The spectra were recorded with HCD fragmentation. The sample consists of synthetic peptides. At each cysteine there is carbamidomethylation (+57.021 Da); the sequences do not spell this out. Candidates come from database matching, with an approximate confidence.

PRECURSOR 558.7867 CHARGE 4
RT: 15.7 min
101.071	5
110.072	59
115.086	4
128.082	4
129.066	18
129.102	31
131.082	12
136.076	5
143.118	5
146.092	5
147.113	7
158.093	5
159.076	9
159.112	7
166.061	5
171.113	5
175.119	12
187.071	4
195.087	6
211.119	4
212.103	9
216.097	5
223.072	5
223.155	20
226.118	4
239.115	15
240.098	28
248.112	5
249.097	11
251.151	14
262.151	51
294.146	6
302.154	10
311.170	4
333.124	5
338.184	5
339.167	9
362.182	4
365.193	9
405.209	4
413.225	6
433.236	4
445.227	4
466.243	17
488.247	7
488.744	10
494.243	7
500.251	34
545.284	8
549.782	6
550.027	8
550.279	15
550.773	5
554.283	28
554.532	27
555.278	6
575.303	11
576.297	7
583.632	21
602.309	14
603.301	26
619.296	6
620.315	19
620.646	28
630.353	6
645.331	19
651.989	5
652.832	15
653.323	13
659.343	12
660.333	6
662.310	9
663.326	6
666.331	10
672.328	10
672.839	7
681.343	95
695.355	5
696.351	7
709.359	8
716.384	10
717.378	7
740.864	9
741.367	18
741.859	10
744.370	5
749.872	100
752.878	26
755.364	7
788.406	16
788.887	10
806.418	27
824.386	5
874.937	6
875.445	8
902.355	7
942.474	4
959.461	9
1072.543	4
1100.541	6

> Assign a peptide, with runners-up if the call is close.
QQVQHIHGTNLSARSSPESR (prob. 99%)

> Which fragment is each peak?
101.071: a1
110.072: immonium H
131.082: internal-GT-CO
158.093: y1-NH3
159.076: internal-GT
175.119: y1
195.087: internal-HG
216.097: internal-TN
223.155: internal-HI-CO
239.115: b2-H2O
240.098: b2-NH3
251.151: internal-HI
262.151: y2
302.154: b5-H2O 2+
338.184: b3-H2O
339.167: b3-NH3
365.193: internal-VQH
445.227: y8 2+
466.243: b4-H2O
488.247: y4
488.744: y9 2+
500.251: y14 3+
545.284: y10 2+
554.283: parent-H2O 4+
554.532: parent-NH3 4+
583.632: y16 3+
602.309: y11 2+
603.301: b5-H2O
620.315: b11-NH3 2+
652.832: y12 2+
659.343: y18 3+
662.310: y6
681.343: y13 2+
716.384: b6-H2O
740.864: y14-H2O 2+
749.872: y14 2+
806.418: y15 2+
874.937: y16 2+
875.445: y16 2+ iso1
959.461: y9-NH3
1072.543: y10-NH3

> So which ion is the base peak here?
Ion y14 2+ is the peak at m/z 749.872: the last 14 residues (HGTNLSARSSPESR), charge 2+.

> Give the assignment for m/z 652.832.
Ion y12 2+ is the peak at m/z 652.832: the last 12 residues (TNLSARSSPESR), charge 2+.

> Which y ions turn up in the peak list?
y1, y2, y4, y6, y8, y9, y10, y11, y12, y13, y14, y15, y16 and y18.

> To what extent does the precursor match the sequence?
The calculated m/z comes out at 558.7862, for an error of +1.0 ppm.